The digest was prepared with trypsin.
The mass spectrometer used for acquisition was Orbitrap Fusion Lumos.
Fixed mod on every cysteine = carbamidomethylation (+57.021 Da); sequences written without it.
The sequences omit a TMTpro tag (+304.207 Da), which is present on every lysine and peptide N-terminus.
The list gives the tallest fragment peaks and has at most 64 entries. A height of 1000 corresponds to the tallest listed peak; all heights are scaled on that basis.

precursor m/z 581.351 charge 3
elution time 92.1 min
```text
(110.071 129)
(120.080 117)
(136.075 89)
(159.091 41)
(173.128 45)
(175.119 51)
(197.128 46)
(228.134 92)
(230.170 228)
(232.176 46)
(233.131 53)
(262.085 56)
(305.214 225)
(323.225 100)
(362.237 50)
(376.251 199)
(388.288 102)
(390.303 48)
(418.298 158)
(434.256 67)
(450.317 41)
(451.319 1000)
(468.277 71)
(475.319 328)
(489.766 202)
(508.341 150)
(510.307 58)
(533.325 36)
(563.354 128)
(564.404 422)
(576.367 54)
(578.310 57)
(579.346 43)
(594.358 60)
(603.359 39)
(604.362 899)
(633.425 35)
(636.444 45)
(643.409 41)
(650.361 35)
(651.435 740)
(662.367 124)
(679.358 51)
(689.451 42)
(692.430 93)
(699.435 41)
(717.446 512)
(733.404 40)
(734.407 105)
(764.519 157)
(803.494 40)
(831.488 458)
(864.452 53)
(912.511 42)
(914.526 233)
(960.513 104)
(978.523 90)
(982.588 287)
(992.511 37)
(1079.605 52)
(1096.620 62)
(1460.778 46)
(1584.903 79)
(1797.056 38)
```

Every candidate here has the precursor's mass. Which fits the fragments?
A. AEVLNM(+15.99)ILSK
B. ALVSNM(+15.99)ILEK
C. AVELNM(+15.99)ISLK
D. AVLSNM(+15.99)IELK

C, which is AVELNM(+15.99)ISLK. The matched b and y ions number 8 for A, 2 for B, 10 for C and 4 for D.

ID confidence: confident, 99%
Explained peaks: internal LN 228.134, internal NM(+15.99) 262.085, whole tag 305.214, b1 376.251, y1 451.319, b2 475.319, y2 564.404, a3 576.367, b3 604.362, y3-H2O 633.425, y3 651.435, a4 689.451, b4-H2O 699.435, b4 717.446, y4 764.519, a5 803.494, b5 831.488, b6-CH4SO 914.526, b6-H2O 960.513, b6 978.523